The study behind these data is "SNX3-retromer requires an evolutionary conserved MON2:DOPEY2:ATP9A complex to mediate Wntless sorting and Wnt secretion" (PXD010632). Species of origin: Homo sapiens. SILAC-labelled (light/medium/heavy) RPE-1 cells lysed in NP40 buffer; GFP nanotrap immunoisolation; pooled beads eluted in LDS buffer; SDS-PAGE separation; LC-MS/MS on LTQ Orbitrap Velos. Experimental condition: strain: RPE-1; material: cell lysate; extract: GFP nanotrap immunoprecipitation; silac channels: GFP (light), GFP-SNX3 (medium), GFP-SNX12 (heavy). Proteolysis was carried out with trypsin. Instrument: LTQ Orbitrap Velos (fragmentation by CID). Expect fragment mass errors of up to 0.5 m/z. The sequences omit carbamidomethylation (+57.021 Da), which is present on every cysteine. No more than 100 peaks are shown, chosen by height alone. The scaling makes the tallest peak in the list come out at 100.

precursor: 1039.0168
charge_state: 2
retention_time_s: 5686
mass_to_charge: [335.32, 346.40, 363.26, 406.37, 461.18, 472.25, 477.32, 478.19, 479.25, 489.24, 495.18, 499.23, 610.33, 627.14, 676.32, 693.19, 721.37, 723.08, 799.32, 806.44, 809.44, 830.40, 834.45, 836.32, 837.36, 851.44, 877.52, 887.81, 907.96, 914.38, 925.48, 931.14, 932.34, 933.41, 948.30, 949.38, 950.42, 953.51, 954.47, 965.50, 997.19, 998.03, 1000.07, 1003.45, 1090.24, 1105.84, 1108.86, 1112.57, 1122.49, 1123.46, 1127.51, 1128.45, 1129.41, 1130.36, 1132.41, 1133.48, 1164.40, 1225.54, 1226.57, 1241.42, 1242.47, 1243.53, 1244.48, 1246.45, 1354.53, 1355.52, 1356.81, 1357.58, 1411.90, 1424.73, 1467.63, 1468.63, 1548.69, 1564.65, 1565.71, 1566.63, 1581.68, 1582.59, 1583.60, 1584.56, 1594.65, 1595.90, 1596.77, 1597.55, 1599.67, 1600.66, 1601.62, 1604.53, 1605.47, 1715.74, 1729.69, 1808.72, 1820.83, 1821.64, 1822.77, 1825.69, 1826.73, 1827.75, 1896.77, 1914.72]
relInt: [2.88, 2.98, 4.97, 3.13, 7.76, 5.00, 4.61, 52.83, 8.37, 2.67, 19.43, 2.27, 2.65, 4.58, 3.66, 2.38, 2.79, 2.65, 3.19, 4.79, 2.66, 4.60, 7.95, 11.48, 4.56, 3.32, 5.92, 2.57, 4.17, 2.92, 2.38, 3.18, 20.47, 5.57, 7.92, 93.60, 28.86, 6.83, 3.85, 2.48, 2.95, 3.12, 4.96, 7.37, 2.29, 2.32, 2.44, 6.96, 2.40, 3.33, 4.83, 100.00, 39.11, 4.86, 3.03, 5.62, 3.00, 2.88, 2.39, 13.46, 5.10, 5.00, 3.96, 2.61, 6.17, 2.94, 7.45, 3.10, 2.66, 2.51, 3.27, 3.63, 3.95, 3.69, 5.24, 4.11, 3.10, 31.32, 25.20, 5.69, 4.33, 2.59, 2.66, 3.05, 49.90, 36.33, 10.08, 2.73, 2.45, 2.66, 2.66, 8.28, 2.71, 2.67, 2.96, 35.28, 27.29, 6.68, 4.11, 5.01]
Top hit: R(+6)AEDGSVIDYELIDQDAR(+6) (prob. 99%)
Calculated mass: 2076.0162 Da; Precursor error: +1.4 ppm; Cleavages seen: 12 of 17; Protein: Annexin A2 (ANXA2, P07355); Measured neutral mass: 2076.019 Da
Fragment matches: y4 (495.18), y5 (610.33), y7 (836.32), y8 (965.50), y9 (1128.45), y14 (1599.67), y17 (1914.72), b3 (363.26), b4 (478.19), b7 (721.37), b8 (834.45), b9 (949.38), b10 (1112.57), b11 (1241.42), b12 (1354.53), b13 (1467.63), b14 (1582.59), b16 (1825.69), y8-NH3 (948.30), y10-H2O (1225.54), y14-H2O (1581.68), b4-NH3 (461.18), b9-NH3 (932.34), b14-H2O (1564.65), b14-NH3 (1565.71), b16-NH3 (1808.72), a7 (693.19), a8 (806.44), b4 iso1 (479.25), y7 iso1 (837.36), b9-NH3 iso1 (933.41), b9 iso1 (950.42), y9 iso1 (1129.41), b11 iso1 (1242.47), b12 iso1 (1355.52), b13 iso1 (1468.63), b14-NH3 iso1 (1566.63), b14 iso1 (1583.60), y14 iso1 (1600.66), b16 iso1 (1826.73)